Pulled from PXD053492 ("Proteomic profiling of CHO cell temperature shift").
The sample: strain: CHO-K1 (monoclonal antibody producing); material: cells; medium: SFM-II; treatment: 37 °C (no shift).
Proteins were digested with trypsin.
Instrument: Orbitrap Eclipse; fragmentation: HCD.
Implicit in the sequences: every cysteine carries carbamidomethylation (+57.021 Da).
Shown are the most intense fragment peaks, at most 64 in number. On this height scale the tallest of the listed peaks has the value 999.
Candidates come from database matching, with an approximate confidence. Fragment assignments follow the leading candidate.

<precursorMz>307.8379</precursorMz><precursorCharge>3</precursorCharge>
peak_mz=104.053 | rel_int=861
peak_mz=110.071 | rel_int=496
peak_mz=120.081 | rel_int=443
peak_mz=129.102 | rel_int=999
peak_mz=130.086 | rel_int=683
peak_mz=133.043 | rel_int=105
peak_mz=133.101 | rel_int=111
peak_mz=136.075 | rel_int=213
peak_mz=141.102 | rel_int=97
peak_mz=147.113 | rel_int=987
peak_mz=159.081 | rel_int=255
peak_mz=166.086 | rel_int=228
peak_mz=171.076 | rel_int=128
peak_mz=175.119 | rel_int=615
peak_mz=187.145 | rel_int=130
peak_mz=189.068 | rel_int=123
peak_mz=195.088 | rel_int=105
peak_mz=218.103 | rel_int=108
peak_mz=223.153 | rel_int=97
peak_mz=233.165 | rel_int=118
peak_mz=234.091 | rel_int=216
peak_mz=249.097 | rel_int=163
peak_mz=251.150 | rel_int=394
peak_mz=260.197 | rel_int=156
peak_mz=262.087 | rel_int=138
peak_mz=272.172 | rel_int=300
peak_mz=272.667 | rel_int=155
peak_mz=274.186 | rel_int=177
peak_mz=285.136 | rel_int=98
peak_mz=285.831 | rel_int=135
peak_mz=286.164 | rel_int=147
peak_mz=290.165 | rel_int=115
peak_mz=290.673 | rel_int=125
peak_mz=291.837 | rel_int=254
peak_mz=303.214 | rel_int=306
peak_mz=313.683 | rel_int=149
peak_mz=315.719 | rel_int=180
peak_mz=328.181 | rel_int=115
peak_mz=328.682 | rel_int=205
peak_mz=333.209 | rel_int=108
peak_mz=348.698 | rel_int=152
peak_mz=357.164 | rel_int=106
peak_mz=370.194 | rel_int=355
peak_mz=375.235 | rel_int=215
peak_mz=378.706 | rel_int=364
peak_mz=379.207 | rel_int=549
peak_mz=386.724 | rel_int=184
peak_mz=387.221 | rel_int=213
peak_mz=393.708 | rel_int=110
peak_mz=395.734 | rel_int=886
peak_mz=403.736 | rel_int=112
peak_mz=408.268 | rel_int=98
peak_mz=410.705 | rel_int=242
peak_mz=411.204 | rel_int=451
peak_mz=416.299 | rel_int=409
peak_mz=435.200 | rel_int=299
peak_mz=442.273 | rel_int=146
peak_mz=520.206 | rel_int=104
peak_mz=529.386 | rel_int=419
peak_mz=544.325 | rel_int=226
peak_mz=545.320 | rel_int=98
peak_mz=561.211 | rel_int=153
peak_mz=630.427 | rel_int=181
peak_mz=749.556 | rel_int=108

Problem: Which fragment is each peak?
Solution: {"175.119": "y1 +R", "303.214": "y2 +K", "416.299": "y3 +I", "529.386": "y4 +I", "630.427": "y5 +T", "315.719": "y5^2", "395.734": "y6^2 +C", "386.724": "y6-18^2", "387.221": "y6-17^2", "104.053": "M immonium", "133.043": "C(cam) immonium"}

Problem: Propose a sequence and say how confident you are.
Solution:
* MCTIIKR, 99%

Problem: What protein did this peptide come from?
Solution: Nucleolar GTP-binding protein 1 (Gtpbp4, G3GR93), residues 137 to 143.